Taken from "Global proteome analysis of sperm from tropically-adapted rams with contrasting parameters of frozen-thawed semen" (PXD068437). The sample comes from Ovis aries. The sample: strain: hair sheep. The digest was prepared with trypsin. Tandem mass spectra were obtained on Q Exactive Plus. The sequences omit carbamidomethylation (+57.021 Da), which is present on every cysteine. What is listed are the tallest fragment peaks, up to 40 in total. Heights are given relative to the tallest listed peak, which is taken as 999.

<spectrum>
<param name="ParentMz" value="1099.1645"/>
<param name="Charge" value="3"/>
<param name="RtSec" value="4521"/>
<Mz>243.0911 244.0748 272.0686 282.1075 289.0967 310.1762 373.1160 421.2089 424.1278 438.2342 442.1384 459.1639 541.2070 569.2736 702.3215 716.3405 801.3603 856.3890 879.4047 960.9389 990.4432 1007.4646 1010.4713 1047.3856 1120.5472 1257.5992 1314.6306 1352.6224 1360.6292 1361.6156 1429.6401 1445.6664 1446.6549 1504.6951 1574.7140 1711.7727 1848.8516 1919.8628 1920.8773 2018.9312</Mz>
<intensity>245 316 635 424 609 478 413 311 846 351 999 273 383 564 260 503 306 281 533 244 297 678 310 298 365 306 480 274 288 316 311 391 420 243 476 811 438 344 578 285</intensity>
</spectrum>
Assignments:
| m/z | ion |
|---|---|
| 310.18 | y2 +YK |
| 438.23 | y3 +Q |
| 569.27 | y4 +M |
| 716.34 | y5 +F |
| 879.40 | y6 +Y |
| 1007.46 | y7 +Q |
| 1120.55 | y8 +I |
| 1257.60 | y9 +H |
| 1314.63 | y10 +G |
| 1445.67 | y11 +M |
| 1574.71 | y12 +E |
| 1711.77 | y13 +H |
| 856.39 | y13^2 |
| 1919.86 | y15 +AH |
| 2018.93 | y16 +V |
| 1360.63 | y22^2 |
| 289.10 | b2 +QC |
| 1429.64 | b24^2 |
| 421.21 | y3-17 |
| 990.44 | y7-17 |
| 272.07 | b2-17 |
| 373.12 | b3-17 |
| 459.16 | b4-18 |
| 1047.39 | b9-18 |
| 1920.88 | y15 M+1 |
Peptide call: QCTSVNMEDLVVAHHEMGHIQYFMQYK (confidence 99%)
Chemical formula: C143H215N39O43S4
Precursor error: -0.1 ppm